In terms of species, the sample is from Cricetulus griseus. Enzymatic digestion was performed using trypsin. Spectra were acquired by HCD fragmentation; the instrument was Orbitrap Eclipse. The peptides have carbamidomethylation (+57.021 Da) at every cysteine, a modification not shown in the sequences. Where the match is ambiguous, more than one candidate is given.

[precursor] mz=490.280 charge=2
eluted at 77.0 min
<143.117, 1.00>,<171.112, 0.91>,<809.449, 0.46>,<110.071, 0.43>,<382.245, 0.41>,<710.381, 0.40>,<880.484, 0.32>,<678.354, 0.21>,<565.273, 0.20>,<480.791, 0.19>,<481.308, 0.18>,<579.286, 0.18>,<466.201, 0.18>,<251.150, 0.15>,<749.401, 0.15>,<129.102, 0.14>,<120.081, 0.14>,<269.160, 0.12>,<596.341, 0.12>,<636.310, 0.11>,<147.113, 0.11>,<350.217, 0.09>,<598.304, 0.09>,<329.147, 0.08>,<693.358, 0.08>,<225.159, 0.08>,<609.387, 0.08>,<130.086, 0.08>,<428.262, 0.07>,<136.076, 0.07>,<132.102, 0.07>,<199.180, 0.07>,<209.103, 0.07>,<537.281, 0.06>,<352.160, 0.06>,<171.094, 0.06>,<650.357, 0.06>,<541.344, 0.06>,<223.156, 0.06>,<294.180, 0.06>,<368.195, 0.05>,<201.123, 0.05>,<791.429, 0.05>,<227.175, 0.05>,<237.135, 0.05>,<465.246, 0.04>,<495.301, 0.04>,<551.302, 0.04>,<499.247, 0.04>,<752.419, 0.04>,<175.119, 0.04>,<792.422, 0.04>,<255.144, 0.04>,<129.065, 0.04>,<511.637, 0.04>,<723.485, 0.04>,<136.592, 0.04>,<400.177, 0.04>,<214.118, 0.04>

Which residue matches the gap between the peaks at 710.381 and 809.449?
Between the peaks lies a gap of 99.068, matching valine (V), for which the residue mass is 99.068.

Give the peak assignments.
132.102 [y1 +L] | 382.245 [y3 +HL] | 481.308 [y4 +V] | 596.341 [y5 +D] | 710.381 [y6 +N] | 809.449 [y7 +V] | 880.484 [y8 +A] | 171.112 [b2 +VA] | 499.247 [b5 +VND] | 368.195 [b7(2+) +VH] | 227.175 [y2-H2O] | 693.358 [y6-NH3] | 791.429 [y7-H2O] | 792.422 [y7-NH3] | 143.117 [a2] | 214.118 [internal VN] | 223.156 [internal HL-CO] | 237.135 [internal VH] | 251.150 [internal HL] | 329.147 [internal VND] | 350.217 [internal VHL] | 352.160 [internal DVH] | 465.246 [internal DVHL] | 466.201 [internal NDVH] | 110.071 [imm(H)]

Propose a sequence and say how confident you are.
VAVNDVHLL - very high

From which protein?
Galectin (I79_006244, G3H7B3), residues 242 to 250 (other genes whose proteins hold it: 1).

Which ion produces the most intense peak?
m/z 143.117, ion a2, the first 2 residues (VA), charge 1+, minus CO.

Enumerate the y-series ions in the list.
y1, y3, y4, y5, y6, y7 and y8.